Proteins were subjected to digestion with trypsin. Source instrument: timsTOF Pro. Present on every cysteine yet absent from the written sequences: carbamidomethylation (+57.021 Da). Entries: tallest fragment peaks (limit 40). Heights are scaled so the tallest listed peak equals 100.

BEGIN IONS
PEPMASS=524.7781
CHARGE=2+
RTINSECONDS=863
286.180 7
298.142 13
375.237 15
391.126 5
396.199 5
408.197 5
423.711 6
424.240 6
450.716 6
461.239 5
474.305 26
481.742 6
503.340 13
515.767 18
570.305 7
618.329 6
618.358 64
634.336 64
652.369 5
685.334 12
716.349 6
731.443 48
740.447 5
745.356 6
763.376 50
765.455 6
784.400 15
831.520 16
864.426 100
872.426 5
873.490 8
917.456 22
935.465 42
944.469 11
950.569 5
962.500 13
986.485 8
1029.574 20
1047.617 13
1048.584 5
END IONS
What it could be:
1. LATECVLSR [99%]
Mods: only the fixed ones
Chemical formula: C43H77N13O15S
Calculated monoisotopic mass: 1047.5383 Da
Intensity explained: 47%
Bonds covered: 6 of 8
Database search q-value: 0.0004
Measured neutral mass: 1047.542 Da
Residues the ladder does not order: L7-R9
Fragment assignments:
375.24,y3
474.31,y4
634.34,y5
763.38,y6
864.43,y7
935.47,y8
286.18,b3
423.71,y7-H2O++
917.46,y8-H2O